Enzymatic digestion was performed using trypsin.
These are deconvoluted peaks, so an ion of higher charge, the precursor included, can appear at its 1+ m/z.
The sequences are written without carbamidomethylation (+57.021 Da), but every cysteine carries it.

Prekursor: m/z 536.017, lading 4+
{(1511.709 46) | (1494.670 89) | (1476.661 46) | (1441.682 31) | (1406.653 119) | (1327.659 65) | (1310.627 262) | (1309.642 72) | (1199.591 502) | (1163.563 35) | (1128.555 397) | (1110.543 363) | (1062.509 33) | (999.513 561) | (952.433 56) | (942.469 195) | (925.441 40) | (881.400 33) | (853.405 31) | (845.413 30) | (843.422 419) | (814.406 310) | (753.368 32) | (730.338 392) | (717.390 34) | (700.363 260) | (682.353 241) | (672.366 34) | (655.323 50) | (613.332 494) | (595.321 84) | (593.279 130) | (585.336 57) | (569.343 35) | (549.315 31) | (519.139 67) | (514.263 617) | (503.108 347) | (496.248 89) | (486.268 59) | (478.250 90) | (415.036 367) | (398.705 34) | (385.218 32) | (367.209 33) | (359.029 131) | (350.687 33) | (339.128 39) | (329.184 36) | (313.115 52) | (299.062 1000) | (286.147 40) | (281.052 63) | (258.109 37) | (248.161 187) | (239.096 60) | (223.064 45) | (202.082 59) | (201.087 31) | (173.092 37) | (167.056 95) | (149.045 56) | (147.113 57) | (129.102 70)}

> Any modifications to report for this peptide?
No, none to report.

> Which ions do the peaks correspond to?
ion	m/z
y1-H2O	129.102
y1	147.113
internal AE-CO	173.092
internal AE	201.087
internal SN	202.082
y2	248.161
internal AEG	258.109
b6^2	350.687
b3-H2O	367.209
b3	385.218
b7-H2O^2	398.705
y4	478.250
a4	486.268
b4-H2O	496.248
b4	514.263
a5	585.336
y5	593.279
b5-H2O	595.321
b5	613.332
y12-H2O^2	655.323
a6	672.366
b6-H2O	682.353
b6	700.363
y6	730.338
b7	814.406
y7	843.422
b8-NH3	925.441
b8	942.469
y9	999.513
y10-H2O	1110.543
y10	1128.555
y11	1199.591
y12-H2O	1309.642
y12-NH3	1310.627
y12	1327.659
y13	1441.682
y14-NH3	1511.709

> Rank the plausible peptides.
ERVEVSNQAEGVLHDTETK
ID confidence: 99%
Close rivals: -

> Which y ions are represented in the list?
y1, y2, y4, y5, y6, y7, y9, y10, y11, y12 and y13.

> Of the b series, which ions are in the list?
b3, b4, b5, b6, b7 and b8.

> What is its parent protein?
Heat shock 70 kDa protein cognate 5 (LOC118278928, A0A5Q0TYX6, Spodoptera frugiperda), residues 584 to 602 (other genes whose proteins hold it: 3).

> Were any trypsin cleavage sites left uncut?
Missed sites: 1, after R2.